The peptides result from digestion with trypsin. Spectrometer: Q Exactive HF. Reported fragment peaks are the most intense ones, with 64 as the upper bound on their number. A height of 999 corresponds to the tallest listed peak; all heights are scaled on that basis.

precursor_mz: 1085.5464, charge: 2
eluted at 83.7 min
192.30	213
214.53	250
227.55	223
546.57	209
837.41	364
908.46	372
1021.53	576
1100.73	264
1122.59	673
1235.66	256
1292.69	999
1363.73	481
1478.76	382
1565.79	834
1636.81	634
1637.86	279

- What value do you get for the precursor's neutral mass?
  2169.078 Da. Working: subtract the proton mass 1.00728 from the m/z, then multiply by 2.

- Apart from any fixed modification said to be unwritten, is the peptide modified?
  No modifications to list.

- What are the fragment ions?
  837.41 → y(7)
908.46 → y(8)
1021.53 → y(9)
1122.59 → y(10)
1235.66 → y(11)
1292.69 → y(12)
1363.73 → y(13)
1478.76 → y(14)
1565.79 → y(15)
1636.81 → y(16)

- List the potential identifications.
  * GFTDLASDAGLTLANNYLASR, 0.99